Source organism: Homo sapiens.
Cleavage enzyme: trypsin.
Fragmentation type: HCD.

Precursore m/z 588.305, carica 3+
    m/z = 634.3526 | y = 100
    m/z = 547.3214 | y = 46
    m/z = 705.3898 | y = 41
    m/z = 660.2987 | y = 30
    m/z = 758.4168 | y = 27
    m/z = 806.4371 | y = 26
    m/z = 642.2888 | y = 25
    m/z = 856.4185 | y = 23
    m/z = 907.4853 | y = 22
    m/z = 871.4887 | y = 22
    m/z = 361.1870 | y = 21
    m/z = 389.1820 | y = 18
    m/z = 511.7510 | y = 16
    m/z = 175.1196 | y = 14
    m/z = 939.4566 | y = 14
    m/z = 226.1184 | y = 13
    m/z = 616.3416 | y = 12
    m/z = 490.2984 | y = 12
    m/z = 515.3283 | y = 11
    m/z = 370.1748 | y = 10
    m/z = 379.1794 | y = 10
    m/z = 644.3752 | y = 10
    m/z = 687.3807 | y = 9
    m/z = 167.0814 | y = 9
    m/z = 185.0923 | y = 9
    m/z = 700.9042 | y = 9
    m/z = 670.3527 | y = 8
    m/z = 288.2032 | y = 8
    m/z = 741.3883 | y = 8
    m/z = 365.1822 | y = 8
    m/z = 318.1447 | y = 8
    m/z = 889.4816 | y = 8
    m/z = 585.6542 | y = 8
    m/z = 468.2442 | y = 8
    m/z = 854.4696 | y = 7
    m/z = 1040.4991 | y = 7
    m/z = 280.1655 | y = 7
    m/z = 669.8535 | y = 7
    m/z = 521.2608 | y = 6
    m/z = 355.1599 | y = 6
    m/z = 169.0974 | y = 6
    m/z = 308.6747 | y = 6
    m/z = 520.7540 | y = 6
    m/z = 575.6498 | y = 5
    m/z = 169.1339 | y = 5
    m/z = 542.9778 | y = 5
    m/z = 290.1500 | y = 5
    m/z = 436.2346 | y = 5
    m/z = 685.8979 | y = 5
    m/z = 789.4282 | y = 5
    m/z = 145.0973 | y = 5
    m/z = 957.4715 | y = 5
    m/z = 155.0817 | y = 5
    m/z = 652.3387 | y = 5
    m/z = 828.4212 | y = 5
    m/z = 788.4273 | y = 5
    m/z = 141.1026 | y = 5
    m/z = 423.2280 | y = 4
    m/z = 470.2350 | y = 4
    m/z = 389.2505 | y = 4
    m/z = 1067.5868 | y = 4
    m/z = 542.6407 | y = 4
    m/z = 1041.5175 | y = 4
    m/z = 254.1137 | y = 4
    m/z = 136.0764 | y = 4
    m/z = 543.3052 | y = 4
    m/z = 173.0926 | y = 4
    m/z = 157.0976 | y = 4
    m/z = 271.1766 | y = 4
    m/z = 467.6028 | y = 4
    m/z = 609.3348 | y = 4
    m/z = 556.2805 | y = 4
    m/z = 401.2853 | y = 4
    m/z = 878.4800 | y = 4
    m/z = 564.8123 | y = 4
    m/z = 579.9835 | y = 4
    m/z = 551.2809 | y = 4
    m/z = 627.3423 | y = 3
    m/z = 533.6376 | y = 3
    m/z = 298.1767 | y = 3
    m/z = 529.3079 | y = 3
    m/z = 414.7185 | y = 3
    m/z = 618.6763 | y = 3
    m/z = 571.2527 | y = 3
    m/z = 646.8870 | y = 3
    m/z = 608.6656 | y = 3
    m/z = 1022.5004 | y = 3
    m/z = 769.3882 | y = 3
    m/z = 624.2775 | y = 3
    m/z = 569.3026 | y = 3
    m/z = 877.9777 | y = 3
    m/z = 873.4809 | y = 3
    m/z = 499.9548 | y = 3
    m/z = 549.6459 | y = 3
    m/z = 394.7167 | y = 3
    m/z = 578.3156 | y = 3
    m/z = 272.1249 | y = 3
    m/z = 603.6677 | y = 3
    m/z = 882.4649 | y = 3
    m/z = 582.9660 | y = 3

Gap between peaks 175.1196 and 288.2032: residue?
The residue mass of leucine or isoleucine (L/I) is 113.0841, which matches the gap of 113.0836.

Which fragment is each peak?
* 136.0764 = Imm-Y
* 141.1026 = a2
* 145.0973 = internal TA-CO
* 155.0817 = internal PG
* 157.0976 = internal PS-CO
* 167.0814 = internal PS-H2O
* 169.0974 = b2
* 173.0926 = internal TA
* 175.1196 = y1
* 185.0923 = internal PS
* 226.1184 = b3
* 254.1137 = internal PSS-H2O
* 271.1766 = y2-NH3
* 272.1249 = internal PSS
* 280.1655 = internal PVT-H2O
* 288.2032 = y2
* 298.1767 = internal PVT
* 308.6747 = y6-H2O^2
* 318.1447 = internal PGY
* 361.1870 = a4
* 389.1820 = b4
* 389.2505 = y3
* 394.7167 = y8-H2O^2
* 468.2442 = internal PSSPV
* 490.2984 = y4
* 529.3079 = y5-H2O
* 543.3052 = y11-H2O^2
* 547.3214 = y5
* 616.3416 = y6-H2O
* 634.3526 = y6
* 642.2888 = b7-H2O
* 660.2987 = b7
* 687.3807 = y7-H2O
* 705.3898 = y7
* 788.4273 = y8-H2O
* 789.4282 = y8-H2O M+1
* 806.4371 = y8
* 828.4212 = a9
* 856.4185 = b9
* 889.4816 = y9-H2O
* 907.4853 = y9
* 939.4566 = b10-H2O
* 957.4715 = b10
* 1040.4991 = b11-H2O

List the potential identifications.
APGYPSSPVTTASGTTLR
Estimated confidence: almost certain